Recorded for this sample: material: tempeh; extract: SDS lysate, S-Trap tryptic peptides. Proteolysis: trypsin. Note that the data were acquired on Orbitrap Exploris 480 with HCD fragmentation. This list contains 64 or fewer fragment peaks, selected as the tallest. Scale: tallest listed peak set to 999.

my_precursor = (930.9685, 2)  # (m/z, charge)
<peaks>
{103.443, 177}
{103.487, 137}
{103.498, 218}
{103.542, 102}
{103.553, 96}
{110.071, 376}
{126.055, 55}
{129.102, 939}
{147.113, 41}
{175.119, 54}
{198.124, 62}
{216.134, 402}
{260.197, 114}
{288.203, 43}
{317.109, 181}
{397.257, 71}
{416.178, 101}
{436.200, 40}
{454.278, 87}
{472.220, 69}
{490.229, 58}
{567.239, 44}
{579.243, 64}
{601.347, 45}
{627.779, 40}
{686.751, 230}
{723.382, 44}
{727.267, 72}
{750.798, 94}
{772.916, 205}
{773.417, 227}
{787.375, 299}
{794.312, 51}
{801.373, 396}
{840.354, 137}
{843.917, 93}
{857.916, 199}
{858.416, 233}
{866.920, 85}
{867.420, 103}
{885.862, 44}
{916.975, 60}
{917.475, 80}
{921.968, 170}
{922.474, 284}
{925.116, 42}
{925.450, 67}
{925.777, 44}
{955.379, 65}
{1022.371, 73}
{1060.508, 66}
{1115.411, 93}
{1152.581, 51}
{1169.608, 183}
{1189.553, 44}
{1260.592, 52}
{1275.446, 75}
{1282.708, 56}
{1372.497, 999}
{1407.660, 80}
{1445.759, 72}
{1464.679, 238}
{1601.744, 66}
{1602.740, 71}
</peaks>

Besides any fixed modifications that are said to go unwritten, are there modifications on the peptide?
No modifications to list.

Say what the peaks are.
y1 147.113, y2 260.197, y3 397.257, y4 454.278, y5 601.347, y10 1169.608, y12 1445.759, y12 2+ 723.382, y13 2+ 772.916, b3 317.109, b4 416.178, b5 579.243, b9 1060.508, b10 1189.553, b11 1260.592, b12 1407.660, b13 1464.679, b14 1601.744, b14 2+ 801.373, b15 2+ 857.916, y1-H2O 129.102, y10-NH3 1152.581, precursor-H2O 2+ 921.968, int. RDEA 472.220, Imm-H 110.071, y13 2+ isotope 773.417, b15 2+ isotope 858.416, precursor-H2O 2+ isotope 922.474, b14 isotope 1602.740

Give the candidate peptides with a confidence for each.
SNDVYLPRDEAFGHLK - 99%

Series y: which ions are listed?
y1, y2, y3, y4, y5, y10, y12 and y13.

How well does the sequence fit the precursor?
The theoretical value, m/z 930.9656, yields a relative error of +3.1 ppm.

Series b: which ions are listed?
b3, b4, b5, b9, b10, b11, b12, b13, b14 and b15.

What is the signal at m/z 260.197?
The signal at m/z 260.197 corresponds to y2, namely the last 2 residues (LK), charge 1+.